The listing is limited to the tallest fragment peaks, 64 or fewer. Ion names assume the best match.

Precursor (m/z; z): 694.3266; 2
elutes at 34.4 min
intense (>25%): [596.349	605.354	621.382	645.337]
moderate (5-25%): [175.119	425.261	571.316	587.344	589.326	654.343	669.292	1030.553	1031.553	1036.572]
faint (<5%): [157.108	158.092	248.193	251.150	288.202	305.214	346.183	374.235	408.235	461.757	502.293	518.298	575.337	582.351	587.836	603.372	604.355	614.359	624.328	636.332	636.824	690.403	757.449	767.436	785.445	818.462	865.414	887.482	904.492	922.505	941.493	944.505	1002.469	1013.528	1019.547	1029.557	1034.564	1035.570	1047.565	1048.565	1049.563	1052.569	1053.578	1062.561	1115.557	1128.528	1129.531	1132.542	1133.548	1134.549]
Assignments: 157.108 y(1)-H2O | 158.092 y(1)-NH3 | 175.119 y(1) | 288.202 y(2) | 305.214 intact tag | 408.235 y(3)-NH3 | 425.261 y(3) | 502.293 b(2)-H3PO4 | 604.355 y(5)-NH3 | 621.382 y(5) | 645.337 precursor-H3PO4 2+ | 669.292 b(3)-H3PO4 | 690.403 y(6)-H3PO4 | 818.462 y(7)-H3PO4 | 865.414 b(5)-H3PO4 | 1002.469 b(6)-H3PO4 | 1115.557 b(7)-H3PO4
Peptide call: [TMTpro]-S[Phospho]QS[Phospho]PVHLR
Chance of being right: 0.99
Calculated monoisotopic mass: 1386.6383 Da
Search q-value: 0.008
From protein: Msx2-interacting protein (SPEN, Q96T58)
Species: Homo sapiens
Precursor neutral mass: 1386.639 Da
Residues whose order the peaks leave open: S1-S3, P4-V5

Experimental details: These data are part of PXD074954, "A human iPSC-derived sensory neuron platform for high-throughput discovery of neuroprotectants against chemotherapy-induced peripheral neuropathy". The biological source of the sample is Homo sapiens. Sample details: run type: fraction series; extract: Fe-NTA phosphopeptide enrichment; fraction: 17. The sample was digested using trypsin. Mass spectrometer Orbitrap Ascend, fragmentation HCD.